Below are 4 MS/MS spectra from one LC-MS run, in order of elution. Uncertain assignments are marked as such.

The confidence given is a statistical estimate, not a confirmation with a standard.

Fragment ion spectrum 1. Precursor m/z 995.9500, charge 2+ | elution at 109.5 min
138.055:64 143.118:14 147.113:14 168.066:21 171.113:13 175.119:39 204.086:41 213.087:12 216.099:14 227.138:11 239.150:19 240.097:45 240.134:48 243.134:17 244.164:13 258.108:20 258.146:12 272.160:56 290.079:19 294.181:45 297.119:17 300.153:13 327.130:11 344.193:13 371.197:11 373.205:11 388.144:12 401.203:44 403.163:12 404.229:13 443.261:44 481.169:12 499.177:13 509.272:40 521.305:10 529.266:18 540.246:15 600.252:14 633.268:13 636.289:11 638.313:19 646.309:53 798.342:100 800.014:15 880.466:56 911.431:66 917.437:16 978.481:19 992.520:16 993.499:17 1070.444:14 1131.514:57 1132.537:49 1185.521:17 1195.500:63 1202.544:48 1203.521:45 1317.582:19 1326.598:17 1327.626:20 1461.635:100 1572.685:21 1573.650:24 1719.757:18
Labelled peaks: 294.181 y2 +KF; 509.272 y4 +SQ; 638.313 y5 +E; 798.342 y6 +C(cam); 911.431 y7 +L; 1131.514 y9 +GY; 1202.544 y10 +A; 1317.582 y11 +D; 1461.635 y13 +GS; 272.160 b3 +TGI; 401.203 b4 +E; 529.266 b5 +Q; 404.229 y3-H2O; 1185.521 y10-NH3; 244.164 a3; 373.205 a4; 300.153 GIE internal; 344.193 SQK internal; 388.144 QGSD internal; 403.163 LC(cam)E internal
Putative peptide: TGIEQGSDAGYLC(cam)ESQKF via the M+1 peak
Assignment confidence: highly likely, 90%
Calculated mass: 1988.8786 Da | Explained intensity: 40% | Observed mass: 1989.885 Da (M+1 peak)

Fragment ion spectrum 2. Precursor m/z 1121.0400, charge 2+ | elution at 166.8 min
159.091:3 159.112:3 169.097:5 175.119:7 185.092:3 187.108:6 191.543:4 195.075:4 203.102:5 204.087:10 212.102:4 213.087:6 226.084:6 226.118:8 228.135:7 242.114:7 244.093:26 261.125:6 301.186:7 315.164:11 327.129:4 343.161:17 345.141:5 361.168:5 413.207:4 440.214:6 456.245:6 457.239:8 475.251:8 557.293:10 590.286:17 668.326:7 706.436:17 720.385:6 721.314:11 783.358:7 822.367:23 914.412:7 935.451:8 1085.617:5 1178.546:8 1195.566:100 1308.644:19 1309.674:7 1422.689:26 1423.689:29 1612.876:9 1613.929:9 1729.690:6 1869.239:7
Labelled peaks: 301.186 y3 +GPK; 475.251 y5 +SS; 721.314 y7 +MD; 822.367 y8 +T; 935.451 y9 +L; 1195.566 y11 +PY; 1308.644 y12 +L; 1422.689 y13 +N; 361.168 b4; 590.286 b6 +QT; 457.239 y5-H2O; 1178.546 y11-NH3; 244.093 b3-H2O; 343.161 b4-H2O; 914.412 b9-H2O; 159.112 SV-CO internal; 169.097 SV-H2O internal; 187.108 SV internal; 228.135 VQ internal; 242.114 SGP internal; 261.125 PY internal; 315.164 SVQ internal; 327.129 QTD-H2O internal; 345.141 QTD internal; 456.245 DINL internal; 1423.689 y13 M+1
Putative peptide: SSSVQTDINLPYLTMDSSGPK via the M+1 peak
Assignment confidence: more likely than not, 75%
Next best: SSSVQ(deam)TDINLPYLTMDSSGPK - less likely, 10%
Deamidation and a 13C precursor both add about 1 Da.
Observed mass: 2240.065 Da (M+1 peak)

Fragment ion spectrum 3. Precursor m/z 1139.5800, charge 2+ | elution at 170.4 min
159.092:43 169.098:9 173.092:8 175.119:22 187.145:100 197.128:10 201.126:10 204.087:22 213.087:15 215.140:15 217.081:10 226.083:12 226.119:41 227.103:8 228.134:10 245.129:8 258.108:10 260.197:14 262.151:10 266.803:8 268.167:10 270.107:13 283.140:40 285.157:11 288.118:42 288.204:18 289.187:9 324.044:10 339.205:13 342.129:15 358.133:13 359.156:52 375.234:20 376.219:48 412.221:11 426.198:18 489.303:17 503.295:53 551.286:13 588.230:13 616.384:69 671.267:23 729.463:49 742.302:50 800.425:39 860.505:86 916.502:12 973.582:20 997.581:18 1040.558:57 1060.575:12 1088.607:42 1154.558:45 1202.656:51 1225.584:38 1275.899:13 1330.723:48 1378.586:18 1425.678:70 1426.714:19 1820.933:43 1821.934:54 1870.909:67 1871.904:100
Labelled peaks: 175.119 y1 +R; 262.151 y2 +S; 375.234 y3 +L; 503.295 y4 +Q; 616.384 y5 +L; 729.463 y6 +L; 860.505 y7 +M; 973.582 y8 +I; 1088.607 y9 +D; 1202.656 y10 +N; 1330.723 y11 +Q; 245.129 y2-NH3; 358.133 QND internal
Putative peptide: (carb)-QYNQ(deam)RTIQNDIMLLQLSR
Assignment confidence: about even, 40%
Next best: (carb)-QYN(deam)QRTIQNDIMLLQLSR - less likely, 15%; (carb)-QYNQRTIQNDIMLLQLSR via the M+1 peak - less likely, 15%; (carb)-Q(deam)YNQRTIQNDIMLLQLSR - less likely, 10%
Observed mass: 2277.145 Da

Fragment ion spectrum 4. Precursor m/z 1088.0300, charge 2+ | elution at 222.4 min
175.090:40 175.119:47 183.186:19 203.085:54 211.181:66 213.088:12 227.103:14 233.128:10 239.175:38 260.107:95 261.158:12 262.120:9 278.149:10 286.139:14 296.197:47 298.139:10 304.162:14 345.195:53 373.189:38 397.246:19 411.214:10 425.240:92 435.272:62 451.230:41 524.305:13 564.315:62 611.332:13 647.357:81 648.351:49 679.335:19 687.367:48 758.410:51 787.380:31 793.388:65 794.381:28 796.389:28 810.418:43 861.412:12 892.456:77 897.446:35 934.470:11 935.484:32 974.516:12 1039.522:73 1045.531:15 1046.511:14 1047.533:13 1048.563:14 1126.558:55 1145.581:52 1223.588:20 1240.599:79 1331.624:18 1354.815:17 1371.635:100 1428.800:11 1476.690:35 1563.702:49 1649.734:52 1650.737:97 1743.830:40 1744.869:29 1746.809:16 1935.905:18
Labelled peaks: 175.119 y1 +R; 304.162 y2 +E; 451.230 y3 +F; 564.315 y4 +I; 679.335 y5 +D; 793.388 y6 +N; 892.456 y7 +V; 1039.522 y8 +F; 1126.558 y9 +S; 1240.599 y10 +N; 1371.635 y11 +M
Putative peptide: ISSKAM(ox)GIMNSFVNDIFER
Assignment confidence: almost certain, 99%
Calculated mass: 2174.0500 Da | Explained intensity: 27% | Observed mass: 2174.045 Da

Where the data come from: Organism of origin: Homo sapiens. Experimental condition: material: colon mucosa biopsy (sigmoid); clinical group: ulcerative colitis (non-inflamed tissue); method: nanoLC C18, Q Exactive Plus, positive DDA, label-free. Fragmentation method: HCD.